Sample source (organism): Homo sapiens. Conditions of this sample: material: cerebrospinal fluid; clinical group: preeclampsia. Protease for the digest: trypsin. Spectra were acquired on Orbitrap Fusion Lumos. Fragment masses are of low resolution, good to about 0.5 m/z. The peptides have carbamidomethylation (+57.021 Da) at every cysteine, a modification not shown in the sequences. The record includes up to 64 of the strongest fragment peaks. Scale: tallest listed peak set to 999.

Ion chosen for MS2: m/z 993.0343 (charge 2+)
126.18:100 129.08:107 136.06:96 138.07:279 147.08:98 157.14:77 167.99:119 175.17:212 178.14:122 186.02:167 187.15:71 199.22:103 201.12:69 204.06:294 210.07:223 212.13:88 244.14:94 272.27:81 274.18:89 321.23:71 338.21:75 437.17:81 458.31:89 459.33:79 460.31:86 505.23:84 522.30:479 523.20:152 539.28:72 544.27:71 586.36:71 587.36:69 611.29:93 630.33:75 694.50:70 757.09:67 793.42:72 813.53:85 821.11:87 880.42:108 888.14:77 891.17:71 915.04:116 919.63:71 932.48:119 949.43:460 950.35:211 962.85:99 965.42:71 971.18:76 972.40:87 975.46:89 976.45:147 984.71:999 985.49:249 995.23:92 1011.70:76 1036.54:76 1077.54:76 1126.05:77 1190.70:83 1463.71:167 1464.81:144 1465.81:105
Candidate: RHLDSVLQQLQTEVYR [99%]
Precursor mass error: +2.5 ppm | Backbone bonds with an ion: 8 of 15 | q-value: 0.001 | Neutral mass: 1984.054 Da
Labelled peaks: 175.17 [y1 +R]; 338.21 [y2 +Y]; 437.17 [y3 +V]; 1036.54 [y8]; 1463.71 [y12]; 915.04 [y15 2+ +HLD]; 522.30 [b4]; 949.43 [b8]; 1077.54 [b9 +Q]; 539.28 [b9 2+]; 1190.70 [b10 +L]; 157.14 [y1-H2O]; 321.23 [y2-NH3]; 630.33 [y10-H2O 2+]; 505.23 [b4-NH3]; 932.48 [b8-NH3]; 129.08 [a1]; 793.42 [a7]; 136.06 [imm Y]; 523.20 [b4 isotope]; 950.35 [b8 isotope]; 1464.81 [y12 isotope]